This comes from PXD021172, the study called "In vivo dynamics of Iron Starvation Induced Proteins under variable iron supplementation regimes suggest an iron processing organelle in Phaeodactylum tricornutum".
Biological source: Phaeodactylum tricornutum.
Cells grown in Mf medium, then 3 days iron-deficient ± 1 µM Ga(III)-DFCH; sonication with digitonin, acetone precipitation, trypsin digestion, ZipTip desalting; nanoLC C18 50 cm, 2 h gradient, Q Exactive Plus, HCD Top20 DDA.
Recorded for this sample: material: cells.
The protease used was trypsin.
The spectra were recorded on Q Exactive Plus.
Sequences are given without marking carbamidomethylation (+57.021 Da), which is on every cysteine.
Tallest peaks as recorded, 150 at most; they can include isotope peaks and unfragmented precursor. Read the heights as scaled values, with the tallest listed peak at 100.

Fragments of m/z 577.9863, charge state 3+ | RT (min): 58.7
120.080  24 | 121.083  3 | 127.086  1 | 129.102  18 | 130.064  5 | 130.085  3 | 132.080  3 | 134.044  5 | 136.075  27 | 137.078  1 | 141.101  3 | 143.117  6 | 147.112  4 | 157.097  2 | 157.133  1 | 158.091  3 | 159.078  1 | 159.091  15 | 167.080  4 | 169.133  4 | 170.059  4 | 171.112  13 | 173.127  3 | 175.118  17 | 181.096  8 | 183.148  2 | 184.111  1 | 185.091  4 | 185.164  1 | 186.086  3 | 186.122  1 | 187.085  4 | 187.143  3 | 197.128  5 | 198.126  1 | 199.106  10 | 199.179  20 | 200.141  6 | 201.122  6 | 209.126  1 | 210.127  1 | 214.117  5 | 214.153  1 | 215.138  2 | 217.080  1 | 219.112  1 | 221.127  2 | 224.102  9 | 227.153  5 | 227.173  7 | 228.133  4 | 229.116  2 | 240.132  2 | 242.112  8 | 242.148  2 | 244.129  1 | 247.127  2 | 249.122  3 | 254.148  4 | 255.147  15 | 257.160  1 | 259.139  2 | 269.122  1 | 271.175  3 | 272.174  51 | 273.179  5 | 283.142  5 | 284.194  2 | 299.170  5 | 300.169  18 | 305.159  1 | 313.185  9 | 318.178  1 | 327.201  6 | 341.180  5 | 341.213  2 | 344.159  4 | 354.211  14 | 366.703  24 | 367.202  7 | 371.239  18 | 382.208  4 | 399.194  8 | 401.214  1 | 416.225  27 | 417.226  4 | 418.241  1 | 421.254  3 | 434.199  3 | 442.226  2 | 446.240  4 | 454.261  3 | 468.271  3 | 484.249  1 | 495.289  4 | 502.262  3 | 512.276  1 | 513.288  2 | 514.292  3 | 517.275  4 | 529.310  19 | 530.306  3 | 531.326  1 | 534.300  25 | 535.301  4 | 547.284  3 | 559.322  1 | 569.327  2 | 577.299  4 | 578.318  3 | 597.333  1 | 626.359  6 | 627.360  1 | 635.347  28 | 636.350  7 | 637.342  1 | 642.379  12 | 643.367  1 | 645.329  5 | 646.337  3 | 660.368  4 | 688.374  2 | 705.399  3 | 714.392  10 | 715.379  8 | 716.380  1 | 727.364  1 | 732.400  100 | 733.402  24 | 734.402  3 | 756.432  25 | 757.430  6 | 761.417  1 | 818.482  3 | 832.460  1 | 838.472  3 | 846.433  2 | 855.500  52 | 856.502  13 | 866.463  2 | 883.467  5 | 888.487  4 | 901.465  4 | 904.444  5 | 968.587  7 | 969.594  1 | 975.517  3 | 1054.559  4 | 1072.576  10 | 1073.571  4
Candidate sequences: {"LLGGAFTPSGVPTYPVR": 0.99}
Modifications: none
Calculated monoisotopic mass: 1730.9356 Da
Mass error: +0.9 ppm
Cleavages seen: 13 of 16
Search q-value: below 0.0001
Stretches of unproven order: A5-F6, P15-V16
Fragment annotation:
m/z 120.080: Imm-F
m/z 121.083: Imm-F isotope
m/z 129.102: GV-CO internal
m/z 136.075: Imm-Y
m/z 137.078: Imm-Y isotope
m/z 143.117: LG-CO internal
m/z 157.097: GV internal
m/z 158.091: y1-NH3
m/z 167.080: PS-H2O internal
m/z 169.133: VP-CO internal
m/z 171.112: LG internal
m/z 175.118: y1
m/z 181.096: TP-H2O internal
m/z 185.091: PS internal
m/z 186.086: GGA internal
m/z 186.122: y3++
m/z 197.128: VP internal
m/z 199.106: TP internal
m/z 199.179: a2
m/z 219.112: AF internal
m/z 221.127: FT-CO internal
m/z 224.102: PSG-H2O internal
m/z 227.173: b2
m/z 228.133: LGG internal
m/z 242.112: PSG internal
m/z 244.129: SGV internal
m/z 249.122: FT internal
m/z 254.148: GVP internal
m/z 257.160: y2-NH3
m/z 259.139: y4-NH3++
m/z 284.194: b3
m/z 299.170: LGGA internal
m/z 318.178: y5++
m/z 341.180: PSGV internal
m/z 341.213: b4
m/z 354.211: y3-NH3
m/z 366.703: y6++
m/z 367.202: y6++ isotope
m/z 371.239: y3
m/z 517.275: y4-NH3
m/z 531.326: a6
m/z 534.300: y4
m/z 535.301: y4 isotope
m/z 559.322: b6
m/z 635.347: y5
m/z 636.350: y5 isotope
m/z 660.368: b7
m/z 714.392: y6-H2O
m/z 715.379: y6-NH3
m/z 716.380: y6-NH3 isotope
m/z 732.400: y6
m/z 733.402: y6 isotope
m/z 734.402: y6 2nd isotope
m/z 883.467: b10-H2O
m/z 888.487: y8
m/z 901.465: b10
m/z 975.517: y9
m/z 1054.559: y10-H2O
m/z 1072.576: y10
m/z 1073.571: y10 isotope